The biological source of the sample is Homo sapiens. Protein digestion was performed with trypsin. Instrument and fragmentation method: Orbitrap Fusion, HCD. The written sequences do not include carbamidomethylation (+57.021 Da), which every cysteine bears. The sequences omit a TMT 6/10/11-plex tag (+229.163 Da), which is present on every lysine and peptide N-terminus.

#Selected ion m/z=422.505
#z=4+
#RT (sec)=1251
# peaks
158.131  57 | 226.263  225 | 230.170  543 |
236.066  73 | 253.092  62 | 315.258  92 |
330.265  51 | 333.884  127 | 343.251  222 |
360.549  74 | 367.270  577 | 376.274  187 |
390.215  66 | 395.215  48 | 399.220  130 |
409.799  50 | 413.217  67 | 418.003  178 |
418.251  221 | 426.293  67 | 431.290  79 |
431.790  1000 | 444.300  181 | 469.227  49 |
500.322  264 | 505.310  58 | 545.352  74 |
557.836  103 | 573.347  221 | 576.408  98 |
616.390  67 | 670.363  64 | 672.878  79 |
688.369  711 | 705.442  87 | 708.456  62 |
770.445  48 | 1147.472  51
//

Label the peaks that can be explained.
y1 = 376.27, y2^2 = 367.27, y3^2 = 431.79, y4^2 = 500.32, y4^3 = 333.88, y5^2 = 557.84, y7^2 = 672.88, b1 = 343.25, b2 = 444.30, b3 = 573.35, b4 = 688.37, b5^2 = 413.22, b2-H2O = 426.29, b4-H2O = 670.36, a1 = 315.26, a3 = 545.35, parent-H2O^4 = 418.00, parent-NH3^4 = 418.25, int(DH) = 253.09, intact tag = 230.17

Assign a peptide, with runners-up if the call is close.
- ITEDHEKK: very strong, 99%